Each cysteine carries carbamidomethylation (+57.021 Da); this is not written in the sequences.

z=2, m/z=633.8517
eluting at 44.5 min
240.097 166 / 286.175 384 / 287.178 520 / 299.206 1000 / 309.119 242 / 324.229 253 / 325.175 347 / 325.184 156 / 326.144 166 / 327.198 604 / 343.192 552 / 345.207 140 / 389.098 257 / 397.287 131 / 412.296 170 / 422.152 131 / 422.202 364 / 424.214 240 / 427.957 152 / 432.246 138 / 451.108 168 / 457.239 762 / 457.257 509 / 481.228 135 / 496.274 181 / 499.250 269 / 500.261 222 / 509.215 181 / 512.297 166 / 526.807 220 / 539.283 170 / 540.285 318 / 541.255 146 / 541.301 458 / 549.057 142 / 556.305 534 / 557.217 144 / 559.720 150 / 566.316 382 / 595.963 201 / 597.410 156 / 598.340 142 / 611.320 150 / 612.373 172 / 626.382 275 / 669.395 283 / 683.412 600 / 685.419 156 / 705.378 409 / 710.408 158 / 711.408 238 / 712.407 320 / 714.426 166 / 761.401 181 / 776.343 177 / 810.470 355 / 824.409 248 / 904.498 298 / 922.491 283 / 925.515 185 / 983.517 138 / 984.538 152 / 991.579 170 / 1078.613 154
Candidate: GLGVVDGIVNGPGL (0.90)
Molecular formula: C56H95N15O18
Theoretical neutral mass: 1265.6980 Da
Precursor mass error: -7.2 ppm
Explained intensity: 36%
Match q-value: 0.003
Source protein: histidine kinase (CCNA_03675, A0A0H3CCT3)
Residues: 22-35
Neutral mass: 1265.689 Da
Cleavage: one end was not made by the enzyme
Order not fixed by the main ion series: G1-V4, V5-D6, P12-L14
Fragment ions:
286.175  y3
343.192  y4
457.239  y5
556.305  y6
669.395  y7
327.198  b4
541.301  b6
711.408  b8
810.470  b9
325.184  y4-H2O
539.283  y6-NH3
824.409  y9-NH3
922.491  y10-H2O
299.206  a4
326.144  NGPG internal

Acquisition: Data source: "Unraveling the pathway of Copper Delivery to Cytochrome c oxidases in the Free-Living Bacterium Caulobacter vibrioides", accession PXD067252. The sample was prepared from Caulobacter vibrioides NA1000. Conditions of this sample: strain: NA1000; material: whole cells. The digestion used trypsin. Mass spectrometer: timsTOF Pro.